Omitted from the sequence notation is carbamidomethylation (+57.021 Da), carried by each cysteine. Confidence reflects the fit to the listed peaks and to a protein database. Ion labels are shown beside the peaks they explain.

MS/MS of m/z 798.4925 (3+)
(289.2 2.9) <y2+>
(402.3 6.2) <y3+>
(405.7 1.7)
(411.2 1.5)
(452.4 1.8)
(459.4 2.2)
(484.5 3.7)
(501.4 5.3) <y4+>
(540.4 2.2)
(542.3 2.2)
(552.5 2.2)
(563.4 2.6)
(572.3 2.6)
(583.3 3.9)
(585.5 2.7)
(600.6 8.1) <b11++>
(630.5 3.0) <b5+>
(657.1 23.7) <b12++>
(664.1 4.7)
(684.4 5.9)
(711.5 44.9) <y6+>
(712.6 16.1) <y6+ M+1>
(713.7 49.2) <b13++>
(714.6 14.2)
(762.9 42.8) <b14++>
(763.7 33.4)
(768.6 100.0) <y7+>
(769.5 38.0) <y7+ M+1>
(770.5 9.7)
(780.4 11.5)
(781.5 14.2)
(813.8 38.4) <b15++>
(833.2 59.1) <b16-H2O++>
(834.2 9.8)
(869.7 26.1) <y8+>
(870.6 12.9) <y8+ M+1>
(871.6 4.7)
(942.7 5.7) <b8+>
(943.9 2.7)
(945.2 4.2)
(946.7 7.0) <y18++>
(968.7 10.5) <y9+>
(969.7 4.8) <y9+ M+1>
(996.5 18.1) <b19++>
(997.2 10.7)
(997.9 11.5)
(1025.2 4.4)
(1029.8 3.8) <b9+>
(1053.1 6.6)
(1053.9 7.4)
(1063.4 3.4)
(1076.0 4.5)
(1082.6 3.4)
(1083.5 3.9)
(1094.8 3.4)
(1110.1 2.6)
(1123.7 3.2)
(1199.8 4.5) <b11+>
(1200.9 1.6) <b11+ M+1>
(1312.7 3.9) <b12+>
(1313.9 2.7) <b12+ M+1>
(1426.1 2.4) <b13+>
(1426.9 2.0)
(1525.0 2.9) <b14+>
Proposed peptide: (carb)-VVFLKQLASGLLLVTGPLVLNR (confidence 80%)
Observed mass: 2392.456 Da

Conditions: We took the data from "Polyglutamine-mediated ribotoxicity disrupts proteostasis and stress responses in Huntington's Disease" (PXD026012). The study covers Homo sapiens and Mus musculus. The peptides come from proteins digested with trypsin. Fragment m/z values are accurate only to about 0.5.